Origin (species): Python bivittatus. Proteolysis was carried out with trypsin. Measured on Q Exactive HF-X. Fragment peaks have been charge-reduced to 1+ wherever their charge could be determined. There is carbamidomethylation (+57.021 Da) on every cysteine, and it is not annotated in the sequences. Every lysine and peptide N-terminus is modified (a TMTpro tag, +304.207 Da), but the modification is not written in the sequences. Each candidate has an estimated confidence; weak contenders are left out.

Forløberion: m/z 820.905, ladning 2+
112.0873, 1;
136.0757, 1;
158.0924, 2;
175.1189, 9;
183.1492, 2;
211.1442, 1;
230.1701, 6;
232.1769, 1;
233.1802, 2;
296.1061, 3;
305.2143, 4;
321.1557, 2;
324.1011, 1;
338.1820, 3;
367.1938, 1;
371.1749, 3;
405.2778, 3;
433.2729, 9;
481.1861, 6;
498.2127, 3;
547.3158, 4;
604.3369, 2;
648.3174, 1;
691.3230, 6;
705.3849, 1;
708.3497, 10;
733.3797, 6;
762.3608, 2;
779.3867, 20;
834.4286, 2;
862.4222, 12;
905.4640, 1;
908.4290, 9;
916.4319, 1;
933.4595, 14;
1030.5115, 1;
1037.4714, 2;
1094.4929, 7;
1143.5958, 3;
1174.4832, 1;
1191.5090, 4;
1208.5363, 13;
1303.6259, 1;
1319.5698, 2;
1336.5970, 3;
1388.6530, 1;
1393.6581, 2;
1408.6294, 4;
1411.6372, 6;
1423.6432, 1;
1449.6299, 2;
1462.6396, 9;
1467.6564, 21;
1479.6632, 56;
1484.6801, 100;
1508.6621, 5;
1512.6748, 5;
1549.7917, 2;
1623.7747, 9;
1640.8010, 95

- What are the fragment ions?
  - 112.09: imm. R-NH3
- 136.08: imm. Y
- 158.09: y(1)-NH3
- 175.12: y(1)
- 305.21: tag ion
- 321.16: y(2)-NH3
- 338.18: y(2)
- 371.17: PIC internal
- 405.28: a(1)
- 433.27: b(1)
- 481.19: y(3)-NH3
- 498.21: y(3)
- 547.32: b(2)
- 604.34: b(3)
- 691.32: y(5)-NH3
- 705.38: a(4)
- 708.35: y(5)
- 733.38: b(4)
- 762.36: y(6)-NH3
- 779.39: y(6)
- 834.43: a(5)
- 862.42: b(5)
- 905.46: a(6)
- 908.43: y(7)
- 916.43: b(6)-NH3
- 933.46: b(6)
- 1030.51: b(7)
- 1037.47: y(8)
- 1094.49: y(9)
- 1143.60: b(8)
- 1191.51: y(10)-NH3
- 1208.54: y(10)
- 1303.63: b(9)
- 1640.80: p

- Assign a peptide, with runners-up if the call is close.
  QNGEEAPICYR
Assignment confidence: 0.99
Runners-up: nothing close